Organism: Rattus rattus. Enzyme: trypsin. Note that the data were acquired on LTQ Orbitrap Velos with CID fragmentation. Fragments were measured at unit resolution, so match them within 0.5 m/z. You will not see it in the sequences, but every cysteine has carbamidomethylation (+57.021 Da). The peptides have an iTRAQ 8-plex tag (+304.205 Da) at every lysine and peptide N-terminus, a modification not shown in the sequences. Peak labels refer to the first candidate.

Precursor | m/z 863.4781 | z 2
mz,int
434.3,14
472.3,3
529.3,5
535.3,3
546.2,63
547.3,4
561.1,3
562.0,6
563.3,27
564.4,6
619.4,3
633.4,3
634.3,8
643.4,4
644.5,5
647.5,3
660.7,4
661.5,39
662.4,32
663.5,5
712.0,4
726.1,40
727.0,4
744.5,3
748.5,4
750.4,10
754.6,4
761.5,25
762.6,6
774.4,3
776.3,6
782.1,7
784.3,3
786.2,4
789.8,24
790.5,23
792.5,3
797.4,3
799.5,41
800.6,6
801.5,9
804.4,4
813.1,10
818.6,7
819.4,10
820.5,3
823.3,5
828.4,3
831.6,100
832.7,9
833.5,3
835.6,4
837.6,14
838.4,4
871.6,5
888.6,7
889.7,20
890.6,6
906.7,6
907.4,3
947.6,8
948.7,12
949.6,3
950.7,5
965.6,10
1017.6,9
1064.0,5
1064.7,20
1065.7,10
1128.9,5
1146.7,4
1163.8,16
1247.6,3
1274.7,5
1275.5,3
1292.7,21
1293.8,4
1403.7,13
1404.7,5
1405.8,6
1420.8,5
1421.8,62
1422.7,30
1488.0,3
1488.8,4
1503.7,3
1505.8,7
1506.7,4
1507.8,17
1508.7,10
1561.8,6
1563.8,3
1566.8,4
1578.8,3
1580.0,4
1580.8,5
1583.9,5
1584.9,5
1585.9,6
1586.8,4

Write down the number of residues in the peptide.
9 amino acid residues.

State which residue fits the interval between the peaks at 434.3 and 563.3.
Peak-to-peak difference 129.0; matches glutamate (E), residue mass 129.0.

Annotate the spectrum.
b7^2 (726.1), b6^2 (661.5), b2 (563.3), b4 (761.5), y8 (1292.7), b5 (889.7), y6 (1064.7), y7 (1163.8), y4 (837.6), b1 (434.3), y5-17 (948.7), y6 M+1 (1065.7), y4-18 (819.4), y5 (965.6), y5-18 (947.6), a3 (634.3), b2 M+1 (564.4), b4 M+1 (762.6), b5 M+1 (890.6), b5-18 (871.6), b3-18 (644.5), y8-18 (1274.7), y8 M+1 (1293.8), y7-17 (1146.7), y4 M+1 (838.4), y5-17 M+1 (949.6), b8 (1578.8), a2 (535.3)

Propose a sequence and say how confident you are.
EEVVQKEQE (confidence 99%)

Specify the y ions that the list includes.
y4, y5, y6, y7 and y8.

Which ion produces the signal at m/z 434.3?
Peak m/z 434.3 -> b1: the first residue (E), charge 1+.

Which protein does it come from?
Eukaryotic translation initiation factor 4H (Eif4h, Q5XI72, Rattus norvegicus), residues 240 to 248.